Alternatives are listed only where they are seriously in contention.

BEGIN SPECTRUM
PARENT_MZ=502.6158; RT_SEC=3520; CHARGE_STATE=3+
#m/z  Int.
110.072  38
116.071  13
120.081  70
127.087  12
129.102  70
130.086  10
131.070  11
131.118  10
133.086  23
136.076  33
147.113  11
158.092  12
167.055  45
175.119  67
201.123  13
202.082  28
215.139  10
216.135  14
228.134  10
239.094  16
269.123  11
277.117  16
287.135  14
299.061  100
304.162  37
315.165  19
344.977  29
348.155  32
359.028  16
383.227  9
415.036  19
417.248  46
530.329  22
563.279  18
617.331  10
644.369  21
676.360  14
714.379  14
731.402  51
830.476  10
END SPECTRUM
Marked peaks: 175.119 (y1) | 304.162 (y2) | 417.248 (y3) | 530.329 (y4) | 644.369 (y5) | 731.402 (y6) | 830.476 (y7) | 216.135 (b2) | 563.279 (b5) | 676.360 (b6) | 158.092 (y1-NH3) | 287.135 (y2-NH3) | 714.379 (y6-NH3) | 202.082 (int. SN) | 228.134 (int. NL) | 277.117 (int. FE) | 315.165 (int. SNL) | 348.155 (int. FEA) | 120.081 (immonium F)
Candidate sequences: {"SKFEALVSNLIER": "high"}
Share of listed intensity explained: 50%
Cleavages seen: 9 of 12
Neutral mass: 1504.826 Da
Residues the ladder does not order: S1-K2, F3-A5

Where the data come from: Digested with trypsin. The fragmentation method was HCD.